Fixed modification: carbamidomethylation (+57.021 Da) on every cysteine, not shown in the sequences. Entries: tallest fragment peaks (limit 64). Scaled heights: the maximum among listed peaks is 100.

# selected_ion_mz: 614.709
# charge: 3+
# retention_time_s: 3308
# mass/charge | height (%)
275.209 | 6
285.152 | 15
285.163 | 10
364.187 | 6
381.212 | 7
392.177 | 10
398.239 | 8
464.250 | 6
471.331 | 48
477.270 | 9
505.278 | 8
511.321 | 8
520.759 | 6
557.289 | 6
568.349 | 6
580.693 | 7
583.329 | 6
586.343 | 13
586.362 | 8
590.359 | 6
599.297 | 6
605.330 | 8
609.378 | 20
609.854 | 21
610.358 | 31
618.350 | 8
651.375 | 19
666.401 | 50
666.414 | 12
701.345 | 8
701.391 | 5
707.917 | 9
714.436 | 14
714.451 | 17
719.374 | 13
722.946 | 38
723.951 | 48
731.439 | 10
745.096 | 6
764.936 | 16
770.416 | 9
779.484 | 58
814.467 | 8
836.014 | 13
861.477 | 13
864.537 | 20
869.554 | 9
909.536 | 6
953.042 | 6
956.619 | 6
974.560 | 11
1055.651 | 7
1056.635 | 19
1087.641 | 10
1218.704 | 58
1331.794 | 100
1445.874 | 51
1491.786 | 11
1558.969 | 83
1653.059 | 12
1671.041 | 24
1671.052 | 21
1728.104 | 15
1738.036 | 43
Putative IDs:
* NGLLIIYDLIKDPVKK	very high
Calculated monoisotopic mass: 1841.1026 Da | Share of listed intensity explained: 50% | Order not shown by the fragments: D8-I10, P13-V14
Fragment annotation: y_11 at 1331.794 | y_13++ at 779.484 | y_10 at 1218.704 | y_11++ at 666.401 | y_4 at 471.331 | y_12++ at 722.946 | y_10++ isotope at 610.358 | y_14 at 1671.041 | y_10++ at 609.854 | y_15++ at 864.537 | y_6 at 714.451 | b_3 at 285.152 | y_12-NH3++ at 714.436 | y_14++ at 836.014 | y_14-H2O at 1653.059 | y_5-NH3++ at 285.163 | b_5 at 511.321 | y_5 at 586.362 | b_4 at 398.239 | y_9 at 1055.651 | b_4-NH3 at 381.212 | y_2 at 275.209 | y_5-H2O at 568.349

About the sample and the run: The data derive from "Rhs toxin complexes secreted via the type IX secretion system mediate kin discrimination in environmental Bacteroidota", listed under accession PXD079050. This sample is of Chryseobacterium nematophagum origin. Conditions of this sample: material: culture supernatant (secreted proteins); genotype: wild type; time: overnight culture; extract: TCA precipitation. Digestion was done with trypsin. Run on timsTOF HT.